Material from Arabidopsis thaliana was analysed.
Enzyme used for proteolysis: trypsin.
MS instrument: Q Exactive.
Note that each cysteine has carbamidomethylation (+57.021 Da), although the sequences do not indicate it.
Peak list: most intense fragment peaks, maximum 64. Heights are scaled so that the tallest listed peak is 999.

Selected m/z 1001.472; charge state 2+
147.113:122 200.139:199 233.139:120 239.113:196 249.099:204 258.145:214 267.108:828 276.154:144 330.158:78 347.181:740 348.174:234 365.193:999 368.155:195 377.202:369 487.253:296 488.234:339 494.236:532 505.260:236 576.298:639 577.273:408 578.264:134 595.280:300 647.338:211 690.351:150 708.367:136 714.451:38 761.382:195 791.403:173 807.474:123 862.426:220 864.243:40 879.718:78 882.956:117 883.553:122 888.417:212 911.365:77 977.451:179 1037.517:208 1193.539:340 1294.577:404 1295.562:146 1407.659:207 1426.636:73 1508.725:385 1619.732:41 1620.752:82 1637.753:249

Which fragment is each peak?
147.113 (y1), 276.154 (y2), 377.202 (y3), 505.260 (y4), 576.298 (y5), 647.338 (y6), 761.382 (y7), 862.426 (y8), 977.451 (y9), 1193.539 (y11), 1294.577 (y12), 1407.659 (y13), 1508.725 (y14), 1637.753 (y15), 365.193 (b3), 494.236 (b4), 595.280 (b5), 708.367 (b6), 1426.636 (b13), 258.145 (y2-H2O), 487.253 (y4-H2O), 488.234 (y4-NH3), 1619.732 (y15-H2O), 347.181 (b3-H2O), 577.273 (b5-H2O), 578.264 (b5-NH3), 690.351 (b6-H2O), 791.403 (b7-H2O), 200.139 (a2), 239.113 (HE-CO internal), 249.099 (HE-H2O internal), 267.108 (HE internal), 368.155 (HET internal)

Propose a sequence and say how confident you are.
NLHETLTSEDTNAAQTEK (prob. 99%)

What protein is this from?
Pleckstrin homology (PH) domain-containing protein (DL4605C, F4JNE2), residues 1513 to 1530; it is shared, with other genes numbering 5.